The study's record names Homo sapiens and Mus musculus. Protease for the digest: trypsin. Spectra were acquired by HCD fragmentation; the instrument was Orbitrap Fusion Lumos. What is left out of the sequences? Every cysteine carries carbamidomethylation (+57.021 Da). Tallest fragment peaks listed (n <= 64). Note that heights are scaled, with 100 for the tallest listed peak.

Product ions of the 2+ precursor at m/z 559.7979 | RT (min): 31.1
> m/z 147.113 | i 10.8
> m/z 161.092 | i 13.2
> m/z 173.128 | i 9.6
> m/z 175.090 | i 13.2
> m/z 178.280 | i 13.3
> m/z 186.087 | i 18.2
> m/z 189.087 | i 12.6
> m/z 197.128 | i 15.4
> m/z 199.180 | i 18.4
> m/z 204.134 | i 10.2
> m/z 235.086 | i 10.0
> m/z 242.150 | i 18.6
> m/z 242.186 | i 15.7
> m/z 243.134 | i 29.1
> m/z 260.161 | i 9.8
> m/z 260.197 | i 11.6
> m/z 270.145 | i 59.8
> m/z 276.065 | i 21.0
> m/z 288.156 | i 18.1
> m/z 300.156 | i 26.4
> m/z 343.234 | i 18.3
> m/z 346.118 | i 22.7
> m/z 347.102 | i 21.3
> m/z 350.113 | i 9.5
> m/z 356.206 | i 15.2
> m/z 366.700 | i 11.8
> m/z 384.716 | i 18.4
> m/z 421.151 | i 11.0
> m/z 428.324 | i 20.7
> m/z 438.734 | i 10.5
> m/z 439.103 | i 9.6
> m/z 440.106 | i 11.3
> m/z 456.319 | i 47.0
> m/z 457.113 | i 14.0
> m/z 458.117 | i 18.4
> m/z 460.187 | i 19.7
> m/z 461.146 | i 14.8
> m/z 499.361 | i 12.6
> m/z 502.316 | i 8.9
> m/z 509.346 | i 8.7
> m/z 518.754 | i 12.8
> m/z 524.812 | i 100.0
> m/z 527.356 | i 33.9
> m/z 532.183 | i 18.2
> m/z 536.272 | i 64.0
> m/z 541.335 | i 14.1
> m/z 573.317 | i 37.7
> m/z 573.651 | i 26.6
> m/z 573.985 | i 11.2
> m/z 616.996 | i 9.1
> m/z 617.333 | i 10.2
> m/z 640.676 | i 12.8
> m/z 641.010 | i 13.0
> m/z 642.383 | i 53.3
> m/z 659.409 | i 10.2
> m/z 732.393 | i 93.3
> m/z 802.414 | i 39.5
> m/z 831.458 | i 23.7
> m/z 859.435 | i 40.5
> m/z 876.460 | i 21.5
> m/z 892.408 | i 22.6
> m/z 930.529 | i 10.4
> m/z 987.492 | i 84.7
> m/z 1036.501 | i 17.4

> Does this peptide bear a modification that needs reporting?
The answer is no.

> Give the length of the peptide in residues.
10 residues long.

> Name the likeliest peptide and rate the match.
KITIADCGQL (0.99)

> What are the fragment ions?
242.150 y(2)-H2O | 242.186 b(2) | 243.134 y(2)-NH3 | 260.161 y(2) | 300.156 y(3)-NH3 | 343.234 b(3) | 346.118 internal-CGQ | 347.102 internal-ADC | 428.324 a(4) | 456.319 b(4) | 460.187 y(4)-NH3 | 461.146 internal-DCGQ | 499.361 a(5) | 509.346 b(5)-H2O | 527.356 b(5) | 642.383 b(6) | 802.414 b(7) | 859.435 b(8) | 987.492 b(9)

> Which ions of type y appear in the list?
y2.